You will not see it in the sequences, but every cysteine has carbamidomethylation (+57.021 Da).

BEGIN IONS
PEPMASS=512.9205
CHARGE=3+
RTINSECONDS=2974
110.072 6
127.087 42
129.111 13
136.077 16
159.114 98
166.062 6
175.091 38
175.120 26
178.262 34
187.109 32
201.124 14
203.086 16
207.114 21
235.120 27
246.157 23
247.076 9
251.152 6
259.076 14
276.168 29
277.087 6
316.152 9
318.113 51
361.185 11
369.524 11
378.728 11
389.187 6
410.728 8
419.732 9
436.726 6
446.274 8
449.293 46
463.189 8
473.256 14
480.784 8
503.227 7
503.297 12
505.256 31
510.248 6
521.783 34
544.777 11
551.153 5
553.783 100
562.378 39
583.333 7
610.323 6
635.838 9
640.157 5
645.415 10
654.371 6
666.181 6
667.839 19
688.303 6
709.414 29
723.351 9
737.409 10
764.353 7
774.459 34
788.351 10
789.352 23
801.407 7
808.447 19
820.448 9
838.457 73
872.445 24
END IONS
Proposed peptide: AMDIPHAM[+15.9949]AHGTIR
Conf.: secure
Calculated monoisotopic mass: 1535.7337 Da
Precursor error: +3.9 ppm
Bonds covered: 10 of 13
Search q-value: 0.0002
Measured neutral mass: 1535.740 Da
Residues whose order the peaks leave open: A1-M2, G11-I13
Fragment assignments:
175.12	y1
446.27	y4
583.33	y5
654.37	y6
801.41	y7
872.45	y8
436.73	y8++
505.26	y9++
553.78	y10++
610.32	y11++
667.84	y12++
203.09	b2
318.11	b3
737.41	y7-CH4SO
808.45	y8-CH4SO
473.26	y9-CH4SO++
521.78	y10-CH4SO++
544.78	y10-H2O++
635.84	y12-CH4SO++
175.09	a2
110.07	imm H

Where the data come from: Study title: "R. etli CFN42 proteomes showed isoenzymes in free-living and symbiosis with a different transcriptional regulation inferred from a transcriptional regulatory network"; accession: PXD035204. Species: Rhizobium etli CFN 42. Sample details: strain: CFN42; material: bacteroids from root nodules; setting: symbiosis with Phaseolus vulgaris; time: 18 days post-inoculation. Digested with trypsin. MS2 spectra: HCD, acquired on LTQ.